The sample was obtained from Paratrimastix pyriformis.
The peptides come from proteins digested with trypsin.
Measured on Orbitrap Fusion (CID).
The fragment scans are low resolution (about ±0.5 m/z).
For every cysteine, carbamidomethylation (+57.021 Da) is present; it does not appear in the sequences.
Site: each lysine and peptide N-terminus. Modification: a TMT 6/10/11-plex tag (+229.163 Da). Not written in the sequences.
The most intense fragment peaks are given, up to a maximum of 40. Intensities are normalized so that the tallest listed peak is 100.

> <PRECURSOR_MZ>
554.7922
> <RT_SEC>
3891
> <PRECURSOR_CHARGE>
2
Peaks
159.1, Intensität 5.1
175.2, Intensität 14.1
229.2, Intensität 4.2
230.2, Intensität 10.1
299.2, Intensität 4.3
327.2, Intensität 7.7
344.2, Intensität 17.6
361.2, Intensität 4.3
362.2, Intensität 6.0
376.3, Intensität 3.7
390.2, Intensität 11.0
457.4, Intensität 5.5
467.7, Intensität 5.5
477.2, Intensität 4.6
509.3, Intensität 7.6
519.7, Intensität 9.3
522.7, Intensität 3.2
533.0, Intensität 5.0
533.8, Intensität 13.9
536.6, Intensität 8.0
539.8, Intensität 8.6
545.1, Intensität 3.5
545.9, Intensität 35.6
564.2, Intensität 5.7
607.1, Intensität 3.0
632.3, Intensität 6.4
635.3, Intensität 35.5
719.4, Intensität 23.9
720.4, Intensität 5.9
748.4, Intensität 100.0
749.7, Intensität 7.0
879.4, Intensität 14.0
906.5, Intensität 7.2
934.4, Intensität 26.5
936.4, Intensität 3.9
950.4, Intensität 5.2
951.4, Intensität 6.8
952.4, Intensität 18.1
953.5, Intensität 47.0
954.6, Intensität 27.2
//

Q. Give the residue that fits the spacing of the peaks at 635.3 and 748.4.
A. It works out to 113.1, which fits leucine or isoleucine (L/I) (residue mass 113.1).

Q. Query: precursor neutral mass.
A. Neutral mass = 2 × (m/z − 1.00728) = 1107.570 Da.

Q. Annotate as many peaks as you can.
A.
- 159.1: imm. W
- 175.2: y1
- 344.2: y2-NH3
- 361.2: y2
- 362.2: a1
- 390.2: b1
- 477.2: b2
- 545.9: prec-H2O 2+
- 564.2: b3
- 632.3: y5
- 635.3: b4
- 719.4: y6
- 748.4: b5
- 906.5: a6
- 934.4: b6

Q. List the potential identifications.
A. CSSALWR [0.99]

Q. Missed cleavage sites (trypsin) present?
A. No site was missed.

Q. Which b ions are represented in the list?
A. b1, b2, b3, b4, b5 and b6.